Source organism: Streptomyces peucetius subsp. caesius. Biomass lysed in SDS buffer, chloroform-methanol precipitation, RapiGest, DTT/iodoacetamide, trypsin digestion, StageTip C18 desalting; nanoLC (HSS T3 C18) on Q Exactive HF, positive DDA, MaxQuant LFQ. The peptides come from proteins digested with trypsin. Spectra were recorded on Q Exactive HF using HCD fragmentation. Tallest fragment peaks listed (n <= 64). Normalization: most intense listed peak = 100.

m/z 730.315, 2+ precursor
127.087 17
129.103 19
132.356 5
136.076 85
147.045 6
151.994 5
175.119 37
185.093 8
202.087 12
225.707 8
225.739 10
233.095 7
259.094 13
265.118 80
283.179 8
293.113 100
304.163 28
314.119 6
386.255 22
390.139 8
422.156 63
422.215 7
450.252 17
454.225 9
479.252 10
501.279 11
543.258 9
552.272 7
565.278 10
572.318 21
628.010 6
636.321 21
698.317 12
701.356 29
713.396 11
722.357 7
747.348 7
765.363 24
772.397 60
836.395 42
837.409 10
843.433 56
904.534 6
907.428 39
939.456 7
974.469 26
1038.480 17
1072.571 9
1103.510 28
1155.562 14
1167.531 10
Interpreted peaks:
293.113: b2
136.076: immonium Y
265.118: a2
422.156: b3
772.397: y7-64
843.433: y8-64
836.395: y7
907.428: y8
175.119: y1
701.356: y6-64
765.363: y6
386.255: y3-64
572.318: y5-64
636.321: y5
450.252: y3
1038.480: y9
259.094: internal-EE
698.317: prec-64^2
501.279: y4-64
565.278: y4
1167.531: y10
454.225: y8^2
747.348: y6-18
Possible sequences:
- YEEMAAEADKM[Oxidation]R (99%)
Modified residues: oxidation on M11 | Elemental formula: C59H94N16O23S2 | Calculated mass: 1458.6119 Da | Share of listed intensity explained: 72% | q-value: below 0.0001 | Species: Streptomyces peucetius | Measured neutral mass: 1458.615 Da